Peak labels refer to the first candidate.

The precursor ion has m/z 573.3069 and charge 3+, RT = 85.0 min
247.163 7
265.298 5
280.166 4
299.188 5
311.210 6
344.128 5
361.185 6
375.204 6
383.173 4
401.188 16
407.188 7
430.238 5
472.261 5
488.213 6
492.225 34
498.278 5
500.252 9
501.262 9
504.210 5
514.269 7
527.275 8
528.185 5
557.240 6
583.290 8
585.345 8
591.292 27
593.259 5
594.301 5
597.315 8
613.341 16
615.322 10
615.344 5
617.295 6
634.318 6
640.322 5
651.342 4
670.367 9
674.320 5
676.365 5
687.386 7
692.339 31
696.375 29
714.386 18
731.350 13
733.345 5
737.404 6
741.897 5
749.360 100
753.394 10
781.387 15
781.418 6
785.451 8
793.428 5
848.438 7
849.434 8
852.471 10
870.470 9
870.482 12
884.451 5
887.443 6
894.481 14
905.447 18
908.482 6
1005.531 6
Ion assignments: 361.185 y3 +DAR, 492.225 y4 +M, 591.292 y5 +V, 692.339 y6 +T, 749.360 y7 +G, 848.438 y8 +V, 905.447 y9 +G, 500.252 b5, 613.341 b6 +L, 714.386 b7 +T, 870.470 b9 +VG, 674.320 y6-H2O, 731.350 y7-H2O, 887.443 y9-H2O, 280.166 b3-H2O, 696.375 b7-H2O, 852.471 b9-H2O, 472.261 a5, 585.345 a6, 401.188 internal PTMA, 514.269 internal PTMAL
Ranked matches:
- VPTMALTVGVGTVMDAR: 99%
Modifications: none | Elemental formula: C73H128N20O23S2 | Error: +5.0 ppm | Matched intensity: 57% | Bonds covered: 10 of 16 | Precursor neutral mass: 1716.899 Da

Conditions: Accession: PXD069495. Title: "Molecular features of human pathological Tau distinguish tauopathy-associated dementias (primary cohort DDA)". This one is from Homo sapiens. Sample details: material: cerebral cortex; clinical group: Alzheimer disease; extract: sarkosyl-insoluble fraction. The protease used was trypsin. MS/MS acquired on timsTOF Pro.